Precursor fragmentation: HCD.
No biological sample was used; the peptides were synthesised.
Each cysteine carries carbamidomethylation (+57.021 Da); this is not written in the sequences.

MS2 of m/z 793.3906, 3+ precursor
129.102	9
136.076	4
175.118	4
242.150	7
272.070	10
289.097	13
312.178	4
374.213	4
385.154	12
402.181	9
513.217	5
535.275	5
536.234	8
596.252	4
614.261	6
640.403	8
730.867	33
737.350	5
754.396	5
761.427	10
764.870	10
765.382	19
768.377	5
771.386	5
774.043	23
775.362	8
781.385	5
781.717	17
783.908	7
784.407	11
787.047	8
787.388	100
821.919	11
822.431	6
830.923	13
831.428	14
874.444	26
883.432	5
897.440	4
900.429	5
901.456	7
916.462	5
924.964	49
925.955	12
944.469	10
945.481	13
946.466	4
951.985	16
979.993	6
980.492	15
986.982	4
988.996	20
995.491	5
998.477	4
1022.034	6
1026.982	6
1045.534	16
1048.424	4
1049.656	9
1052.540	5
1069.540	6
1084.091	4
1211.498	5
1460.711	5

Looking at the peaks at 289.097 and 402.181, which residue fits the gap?
The spacing of 113.084 matches leucine or isoleucine (L/I), whose residue mass is 113.084.

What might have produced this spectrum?
QCLQTSSLPFFSVEAKNEHR
Confidence in the match: 0.99
Not ruled out: n/a

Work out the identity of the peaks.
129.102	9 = ?
136.076	4 = ?
175.118	4 = y1
242.150	7 = int. LQ
272.070	10 = b2-NH3
289.097	13 = b2
312.178	4 = y2
374.213	4 = ?
385.154	12 = b3-NH3
402.181	9 = b3
513.217	5 = b4-NH3
535.275	5 = y9++
536.234	8 = ?
596.252	4 = ?
614.261	6 = b5-NH3
640.403	8 = ?
730.867	33 = y12++
737.350	5 = ?
754.396	5 = y6
761.427	10 = ?
764.870	10 = ?
765.382	19 = ?
768.377	5 = ?
771.386	5 = ?
774.043	23 = ?
775.362	8 = ?
781.385	5 = ?
781.717	17 = ?
783.908	7 = ?
784.407	11 = ?
787.047	8 = ?
787.388	100 = p-H2O+++
821.919	11 = y14-H2O++
822.431	6 = ?
830.923	13 = y14++
831.428	14 = y14++ iso1
874.444	26 = y15++
883.432	5 = y7
897.440	4 = ?
900.429	5 = b8-H2O
901.456	7 = ?
916.462	5 = ?
924.964	49 = y16++
925.955	12 = ?
944.469	10 = ?
945.481	13 = ?
946.466	4 = ?
951.985	16 = ?
979.993	6 = y17-H2O++
980.492	15 = ?
986.982	4 = ?
988.996	20 = y17++
995.491	5 = ?
998.477	4 = ?
1022.034	6 = ?
1026.982	6 = ?
1045.534	16 = y18++
1048.424	4 = ?
1049.656	9 = ?
1052.540	5 = ?
1069.540	6 = y9
1084.091	4 = ?
1211.498	5 = ?
1460.711	5 = ?

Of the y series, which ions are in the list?
y1, y2, y6, y7, y9, y12, y14, y15, y16, y17 and y18.

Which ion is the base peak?
At m/z 787.388: p-H2O+++, corresponding to the whole peptide after loss of water.

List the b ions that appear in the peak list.
b2 and b3.